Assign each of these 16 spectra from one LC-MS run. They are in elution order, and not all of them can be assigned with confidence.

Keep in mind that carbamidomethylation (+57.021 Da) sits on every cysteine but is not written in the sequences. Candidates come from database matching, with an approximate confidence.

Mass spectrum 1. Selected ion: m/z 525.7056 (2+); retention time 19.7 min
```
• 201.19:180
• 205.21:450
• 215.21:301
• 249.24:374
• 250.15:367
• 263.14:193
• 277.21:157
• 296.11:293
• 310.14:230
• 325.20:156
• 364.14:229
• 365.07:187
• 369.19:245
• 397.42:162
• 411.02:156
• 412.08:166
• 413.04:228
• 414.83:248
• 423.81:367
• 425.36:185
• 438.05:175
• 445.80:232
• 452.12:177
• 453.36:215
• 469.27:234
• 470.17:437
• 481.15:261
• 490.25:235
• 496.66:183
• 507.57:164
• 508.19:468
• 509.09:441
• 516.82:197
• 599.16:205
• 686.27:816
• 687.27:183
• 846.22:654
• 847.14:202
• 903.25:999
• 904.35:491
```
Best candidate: FGCSECYK - 99%
Modified residues: only the fixed ones
Formula: C44H63N11O15S2
Bonds covered: 6 of 7
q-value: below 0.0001
Neutral mass: 1049.397 Da
Annotated peaks:
205.21: b2
310.14: y2
365.07: b3
423.81: y6^2
452.12: b4 or y3-18
470.17: y3
516.82: parent-18^2
599.16: y4
686.27: y5
687.27: y5 13C
846.22: y6
847.14: y6 13C
903.25: y7

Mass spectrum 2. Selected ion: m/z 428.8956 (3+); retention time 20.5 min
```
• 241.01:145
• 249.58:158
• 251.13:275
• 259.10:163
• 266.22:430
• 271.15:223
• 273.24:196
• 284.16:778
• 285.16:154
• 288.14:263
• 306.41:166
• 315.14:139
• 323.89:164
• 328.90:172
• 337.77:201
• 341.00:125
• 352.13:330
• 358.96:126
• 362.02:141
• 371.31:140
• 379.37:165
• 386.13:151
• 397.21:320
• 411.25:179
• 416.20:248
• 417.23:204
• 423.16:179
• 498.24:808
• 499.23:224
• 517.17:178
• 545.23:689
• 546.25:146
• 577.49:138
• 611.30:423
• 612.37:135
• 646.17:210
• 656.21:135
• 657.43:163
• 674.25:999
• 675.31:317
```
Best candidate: MRQEELTIHK - 99%
Modified residues: none
Formula: C54H93N17O17S
Bonds covered: 8 of 9
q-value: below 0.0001
Neutral mass: 1283.665 Da
Annotated peaks:
266.22: y2-18
273.24: b4^2
284.16: y2
288.14: b2
306.41: y5^2
337.77: b5^2
397.21: y3
416.20: b3
423.16: parent-18^3
498.24: y4
545.23: b4
546.25: b4 13C
577.49: y9^2
611.30: y5
612.37: y5 13C
656.21: b5-18
674.25: b5
675.31: b5 13C

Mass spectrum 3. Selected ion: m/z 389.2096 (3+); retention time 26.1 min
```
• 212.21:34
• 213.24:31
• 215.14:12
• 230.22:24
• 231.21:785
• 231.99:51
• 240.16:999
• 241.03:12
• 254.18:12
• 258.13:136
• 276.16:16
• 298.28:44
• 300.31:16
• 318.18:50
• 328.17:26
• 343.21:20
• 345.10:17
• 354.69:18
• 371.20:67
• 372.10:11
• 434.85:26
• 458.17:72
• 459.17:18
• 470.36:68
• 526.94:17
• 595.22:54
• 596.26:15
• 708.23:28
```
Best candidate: IIACLHGPER - 90%
Modified residues: only the fixed ones
Formula: C50H84N16O14S
Bonds covered: 3 of 9
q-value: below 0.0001
Neutral mass: 1164.607 Da
Annotated peaks:
434.85: y7^2
470.36: y8^2
595.22: y5
596.26: y5 13C

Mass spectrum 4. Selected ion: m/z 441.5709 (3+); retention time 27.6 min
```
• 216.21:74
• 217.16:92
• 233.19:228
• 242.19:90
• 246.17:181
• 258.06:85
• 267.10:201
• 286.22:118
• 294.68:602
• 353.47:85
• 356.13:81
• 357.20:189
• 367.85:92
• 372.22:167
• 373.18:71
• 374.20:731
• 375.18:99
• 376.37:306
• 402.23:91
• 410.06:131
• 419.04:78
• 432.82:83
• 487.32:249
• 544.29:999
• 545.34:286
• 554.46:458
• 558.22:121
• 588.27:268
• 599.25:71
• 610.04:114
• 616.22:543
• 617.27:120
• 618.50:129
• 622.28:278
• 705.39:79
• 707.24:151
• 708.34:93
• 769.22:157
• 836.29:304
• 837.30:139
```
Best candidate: SQRPFYGIQAR - 99%
Modified residues: none
Formula: C59H91N19O16
Bonds covered: 8 of 10
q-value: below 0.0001
Neutral mass: 1321.691 Da
Annotated peaks:
216.21: b2
246.17: y2
357.20: y3-17
372.22: b3
374.20: y3
375.18: y3 13C
487.32: y4
544.29: y5
545.34: y5 13C
554.46: y9^2
599.25: b5-17
616.22: b5
617.27: b5 13C
618.50: y10^2
707.24: y6
836.29: b7
837.30: b7 13C

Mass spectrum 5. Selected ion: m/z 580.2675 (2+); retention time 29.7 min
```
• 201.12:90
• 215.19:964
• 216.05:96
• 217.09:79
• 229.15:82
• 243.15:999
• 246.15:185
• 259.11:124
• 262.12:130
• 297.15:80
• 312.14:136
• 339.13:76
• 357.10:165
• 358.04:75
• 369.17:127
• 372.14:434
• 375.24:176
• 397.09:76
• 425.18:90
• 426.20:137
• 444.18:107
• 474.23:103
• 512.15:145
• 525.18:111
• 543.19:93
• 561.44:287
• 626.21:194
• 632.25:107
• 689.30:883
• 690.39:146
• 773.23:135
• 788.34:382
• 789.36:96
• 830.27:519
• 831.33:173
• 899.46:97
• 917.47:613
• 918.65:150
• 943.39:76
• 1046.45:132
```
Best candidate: ESIGFNSYDK - 90%
Modified residues: none
Formula: C51H74N12O19
Bonds covered: 7 of 9
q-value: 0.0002
Neutral mass: 1158.520 Da
Annotated peaks:
262.12: y2
312.14: b3-18
369.17: b4-18
425.18: y3
512.15: y4
626.21: y5
773.23: y6
830.27: y7
831.33: y7 13C
943.39: y8

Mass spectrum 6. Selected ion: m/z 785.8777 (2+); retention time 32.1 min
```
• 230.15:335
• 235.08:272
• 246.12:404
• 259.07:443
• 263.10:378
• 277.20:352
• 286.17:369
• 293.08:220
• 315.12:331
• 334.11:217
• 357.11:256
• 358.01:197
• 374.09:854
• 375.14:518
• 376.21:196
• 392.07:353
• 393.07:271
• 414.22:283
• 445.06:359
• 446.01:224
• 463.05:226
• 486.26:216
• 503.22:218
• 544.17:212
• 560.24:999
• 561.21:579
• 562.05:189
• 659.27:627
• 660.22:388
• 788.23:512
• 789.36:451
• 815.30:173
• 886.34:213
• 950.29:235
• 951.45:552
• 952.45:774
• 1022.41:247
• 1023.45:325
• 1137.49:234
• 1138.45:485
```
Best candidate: TKYDLAYYTSM(ox)AK - 90%
Modified residues: oxidation on M11
Formula: C71H107N15O23S
Bonds covered: 3 of 12
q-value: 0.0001
Neutral mass: 1569.741 Da
Annotated peaks:
230.15: b2
560.24: b9^2
950.29: y8

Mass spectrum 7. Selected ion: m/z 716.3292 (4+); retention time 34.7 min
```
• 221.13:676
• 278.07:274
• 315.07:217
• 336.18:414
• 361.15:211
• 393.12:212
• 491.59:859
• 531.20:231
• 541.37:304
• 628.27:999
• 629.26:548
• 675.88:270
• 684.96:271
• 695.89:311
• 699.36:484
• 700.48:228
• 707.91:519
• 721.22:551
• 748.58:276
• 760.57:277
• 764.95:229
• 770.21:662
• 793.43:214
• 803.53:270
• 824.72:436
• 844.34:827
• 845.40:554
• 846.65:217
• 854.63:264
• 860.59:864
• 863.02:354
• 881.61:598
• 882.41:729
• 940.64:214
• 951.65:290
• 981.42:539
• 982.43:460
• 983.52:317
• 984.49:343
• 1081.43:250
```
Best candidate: GYGDYFGHSTGHGLGM(ox)EVHESPGLSVR - 90%
Modified residues: oxidation on M16
Formula: C124H180N36O41S
Bonds covered: 9 of 26
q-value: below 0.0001
Neutral mass: 2861.288 Da
Annotated peaks:
221.13: b2
278.07: b3
315.07: y6^2
361.15: y3
393.12: b4
531.20: y5
628.27: y6
629.26: y6 13C
844.34: y8
845.40: y8 13C
881.61: y25^3
981.42: y9
984.49: b9

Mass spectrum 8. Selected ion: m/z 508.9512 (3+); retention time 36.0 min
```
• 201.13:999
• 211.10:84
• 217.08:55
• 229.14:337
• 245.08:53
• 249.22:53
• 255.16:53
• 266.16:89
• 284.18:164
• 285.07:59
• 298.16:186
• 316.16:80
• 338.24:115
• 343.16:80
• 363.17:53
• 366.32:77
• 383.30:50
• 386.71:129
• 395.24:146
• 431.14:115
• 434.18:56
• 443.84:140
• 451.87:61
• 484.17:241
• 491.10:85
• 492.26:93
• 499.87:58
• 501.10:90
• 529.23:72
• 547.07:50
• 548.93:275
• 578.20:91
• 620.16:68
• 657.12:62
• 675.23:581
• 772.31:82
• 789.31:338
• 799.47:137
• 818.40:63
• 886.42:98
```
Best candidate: LDSLPLSPNGKLDR - 99%
Modified residues: none
Formula: C66H113N19O22
Bonds covered: 6 of 13
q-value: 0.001
Neutral mass: 1523.832 Da
Annotated peaks:
201.13: a2
211.10: b2-18
229.14: b2
266.16: y4^2
298.16: b3-18
316.16: b3
366.32: y10^3
443.84: y8^2
548.93: y10^2
799.47: y7
886.42: y8

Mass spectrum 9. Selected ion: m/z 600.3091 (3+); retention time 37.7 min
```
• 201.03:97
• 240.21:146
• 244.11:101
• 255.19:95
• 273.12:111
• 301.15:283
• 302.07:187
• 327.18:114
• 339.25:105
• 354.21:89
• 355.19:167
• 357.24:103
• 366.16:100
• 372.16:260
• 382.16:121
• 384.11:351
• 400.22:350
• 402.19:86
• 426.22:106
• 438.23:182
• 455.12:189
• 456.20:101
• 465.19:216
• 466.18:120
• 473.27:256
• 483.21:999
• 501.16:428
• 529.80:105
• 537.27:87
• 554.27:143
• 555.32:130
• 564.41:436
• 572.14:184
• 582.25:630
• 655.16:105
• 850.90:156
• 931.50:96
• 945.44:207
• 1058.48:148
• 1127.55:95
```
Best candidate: EKWDIPVYLHQNEK - 60%
Neutral mass: 1797.905 Da
Annotated peaks:
240.21: b2-18
372.16: y3-18
501.16: y4-17
564.41: y9^2
655.16: y5 or b5-17
931.50: y7
1127.55: y9

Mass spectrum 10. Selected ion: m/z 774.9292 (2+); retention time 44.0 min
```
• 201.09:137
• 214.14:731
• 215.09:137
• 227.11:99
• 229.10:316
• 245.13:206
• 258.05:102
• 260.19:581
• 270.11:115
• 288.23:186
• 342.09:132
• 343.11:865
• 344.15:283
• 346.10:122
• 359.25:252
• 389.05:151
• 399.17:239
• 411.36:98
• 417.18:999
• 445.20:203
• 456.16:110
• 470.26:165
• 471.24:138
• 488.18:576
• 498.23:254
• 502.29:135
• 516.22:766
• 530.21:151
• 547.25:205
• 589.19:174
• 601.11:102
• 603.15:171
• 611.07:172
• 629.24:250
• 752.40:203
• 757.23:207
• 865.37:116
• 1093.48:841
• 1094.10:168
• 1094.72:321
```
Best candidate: NVELPMIYSGIGKK - 99%
Modified residues: none
Formula: C70H117N17O20S
Bonds covered: 8 of 13
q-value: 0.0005
Neutral mass: 1547.844 Da
Annotated peaks:
214.14: b2
258.05: y2-17
343.11: b3
445.20: y4
456.16: b4
502.29: y5
547.25: y10^2
589.19: y6
752.40: y7
865.37: y8
1093.48: y10

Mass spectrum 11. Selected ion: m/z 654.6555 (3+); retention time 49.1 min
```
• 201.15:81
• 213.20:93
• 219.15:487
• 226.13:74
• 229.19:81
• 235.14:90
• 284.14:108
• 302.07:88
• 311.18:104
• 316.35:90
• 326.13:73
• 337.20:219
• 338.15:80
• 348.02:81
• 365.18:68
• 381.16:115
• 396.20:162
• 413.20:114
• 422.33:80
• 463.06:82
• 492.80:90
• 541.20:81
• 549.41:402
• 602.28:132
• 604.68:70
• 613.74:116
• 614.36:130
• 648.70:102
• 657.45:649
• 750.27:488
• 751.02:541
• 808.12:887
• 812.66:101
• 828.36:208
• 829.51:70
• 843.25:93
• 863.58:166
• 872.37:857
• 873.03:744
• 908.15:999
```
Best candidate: FAEDWSEIRPEWGLAR - 99%
Modified residues: none
Formula: C90H128N24O26
Bonds covered: 10 of 15
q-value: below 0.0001
Neutral mass: 1960.945 Da
Annotated peaks:
201.15: b2-18
219.15: b2
229.19: y2-17
348.02: b3
463.06: b4
492.80: y8^2
549.41: y9^2
602.28: y5
604.68: y10-18^2
613.74: y10^2
657.45: y11^2
750.27: y12^2
808.12: y13^2
828.36: y7
829.51: y7 13C
863.58: y14-18^2
872.37: y14^2
908.15: y15^2

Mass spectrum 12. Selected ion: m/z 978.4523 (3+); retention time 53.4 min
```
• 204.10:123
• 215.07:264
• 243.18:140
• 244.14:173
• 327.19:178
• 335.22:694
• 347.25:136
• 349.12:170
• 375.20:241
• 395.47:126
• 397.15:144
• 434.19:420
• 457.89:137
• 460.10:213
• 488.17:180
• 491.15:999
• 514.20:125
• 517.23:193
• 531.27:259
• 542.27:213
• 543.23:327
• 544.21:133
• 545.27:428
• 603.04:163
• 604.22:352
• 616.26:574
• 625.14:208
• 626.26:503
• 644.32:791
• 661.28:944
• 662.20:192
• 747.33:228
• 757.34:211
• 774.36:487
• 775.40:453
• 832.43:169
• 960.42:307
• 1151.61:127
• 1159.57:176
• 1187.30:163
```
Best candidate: EIATFAGGCFWCM(ox)VKPFDEQPGIEK - 90%
Modified residues: oxidation on M13
Formula: C132H193N31O39S3
Bonds covered: 6 of 24
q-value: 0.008
Neutral mass: 2932.335 Da
Annotated peaks:
215.07: a2
243.18: b2
397.15: b4-18
543.23: y5
544.21: y5 13C
644.32: y11^2
747.33: b8
774.36: b13^2
1159.57: y10

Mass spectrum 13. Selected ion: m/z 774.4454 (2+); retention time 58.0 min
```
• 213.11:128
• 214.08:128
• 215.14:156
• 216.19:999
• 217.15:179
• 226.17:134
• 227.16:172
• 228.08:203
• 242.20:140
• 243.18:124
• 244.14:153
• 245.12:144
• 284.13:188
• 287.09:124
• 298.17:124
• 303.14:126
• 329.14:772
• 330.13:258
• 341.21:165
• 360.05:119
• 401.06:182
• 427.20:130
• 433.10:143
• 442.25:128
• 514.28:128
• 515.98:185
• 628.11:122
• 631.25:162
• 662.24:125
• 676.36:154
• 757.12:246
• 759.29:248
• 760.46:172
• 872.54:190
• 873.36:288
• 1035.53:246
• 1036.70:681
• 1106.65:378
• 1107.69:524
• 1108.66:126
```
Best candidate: SQLLAYLEDVIKR - 99%
Modified residues: none
Formula: C70H118N18O21
Bonds covered: 7 of 12
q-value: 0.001
Neutral mass: 1546.876 Da
Annotated peaks:
216.19: b2
303.14: y2
329.14: b3
442.25: b4
676.36: b6
759.29: y6
872.54: y7
1035.53: y8
1106.65: y9

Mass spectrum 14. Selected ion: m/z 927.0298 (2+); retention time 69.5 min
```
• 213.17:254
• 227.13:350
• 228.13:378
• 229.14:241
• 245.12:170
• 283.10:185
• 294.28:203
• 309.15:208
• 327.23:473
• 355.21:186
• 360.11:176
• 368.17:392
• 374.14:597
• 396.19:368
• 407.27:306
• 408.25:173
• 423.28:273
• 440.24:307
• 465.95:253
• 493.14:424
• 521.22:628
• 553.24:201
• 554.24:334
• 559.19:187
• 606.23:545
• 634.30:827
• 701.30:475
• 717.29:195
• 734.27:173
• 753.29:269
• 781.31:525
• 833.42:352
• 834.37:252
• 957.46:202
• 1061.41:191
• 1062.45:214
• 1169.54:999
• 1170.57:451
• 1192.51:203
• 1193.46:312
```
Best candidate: QVVILMPLLEGLDGVEK - 95%; VQVILMPLLEGLDGVEK - 5%
The peaks leave doubt about the order of one residue pair.
Modified residues: none
Formula: C84H145N19O25S
Bonds covered: 8 of 16
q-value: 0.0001
Neutral mass: 1852.045 Da
Annotated peaks, assuming the first:
228.13: b2
309.15: b3-18
327.23: b3
423.28: b4-17
440.24: b4
553.24: b5
717.29: y7
753.29: a7
781.31: b7
1169.54: y11
1170.57: y11 13C
1193.46: b11

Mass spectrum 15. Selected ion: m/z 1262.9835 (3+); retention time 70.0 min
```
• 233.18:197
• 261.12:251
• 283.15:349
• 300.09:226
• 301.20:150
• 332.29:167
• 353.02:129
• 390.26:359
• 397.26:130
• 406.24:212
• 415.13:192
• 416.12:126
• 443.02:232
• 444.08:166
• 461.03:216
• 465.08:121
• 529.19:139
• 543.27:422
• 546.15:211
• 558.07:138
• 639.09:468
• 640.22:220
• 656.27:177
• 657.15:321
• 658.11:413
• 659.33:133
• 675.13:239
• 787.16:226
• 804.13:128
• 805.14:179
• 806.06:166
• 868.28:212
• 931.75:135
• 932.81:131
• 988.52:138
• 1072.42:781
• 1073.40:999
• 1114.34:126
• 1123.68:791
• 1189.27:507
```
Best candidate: ENGCLTFLDNTFMTPALQRPLDLGVDIVLHSATK - 90%
Modified residues: only the fixed ones
Formula: C167H268N44O52S2
Bonds covered: 9 of 33
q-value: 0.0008
Neutral mass: 3785.929 Da
Annotated peaks:
283.15: b3-18
406.24: y4
443.02: b4-18
461.03: b4
543.27: y5
546.15: a5
656.27: y6
657.15: b6-18
658.11: b6-17
675.13: b6
804.13: b7-18
805.14: b7-17
868.28: y8
931.75: y17^2
988.52: y18^2
1072.42: y20^2

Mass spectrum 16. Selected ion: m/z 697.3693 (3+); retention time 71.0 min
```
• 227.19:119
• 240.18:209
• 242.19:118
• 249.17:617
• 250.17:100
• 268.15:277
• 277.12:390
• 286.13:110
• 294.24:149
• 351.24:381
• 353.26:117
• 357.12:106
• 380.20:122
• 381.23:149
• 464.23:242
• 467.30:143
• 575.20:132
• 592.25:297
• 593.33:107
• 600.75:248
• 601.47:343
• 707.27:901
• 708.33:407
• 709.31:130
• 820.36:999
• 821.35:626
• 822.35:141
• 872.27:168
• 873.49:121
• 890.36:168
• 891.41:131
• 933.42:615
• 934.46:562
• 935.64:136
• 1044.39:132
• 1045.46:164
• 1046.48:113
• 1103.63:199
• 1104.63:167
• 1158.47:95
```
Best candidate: IYYTDSFPGIILDQLGFK - 99%
Modified residues: none
Formula: C101H148N20O28
Bonds covered: 11 of 17
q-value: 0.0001
Neutral mass: 2089.086 Da
Annotated peaks:
249.17: a2
277.12: b2
294.24: y2
351.24: y3
464.23: y4
467.30: y8^2
575.20: y5-17
592.25: y5
593.33: y5 13C
600.75: y11^2
707.27: y6
708.33: y6 13C
820.36: y7
821.35: y7 13C
872.27: b7-18
890.36: b7
933.42: y8
1044.39: b9
1103.63: y10
1104.63: y10 13C

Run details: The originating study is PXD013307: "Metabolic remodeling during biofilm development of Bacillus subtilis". Sample from Bacillus subtilis subsp. subtilis NCIB 3610 = ATCC 6051 = DSM 10. Conditions of this sample: strain: NCIB 3610; material: pellicle biofilm cells; time: 32 h. Proteins were cut into peptides with trypsin. Acquired with HCD fragmentation. Low-resolution MS/MS; allow 0.5 m/z on fragment masses.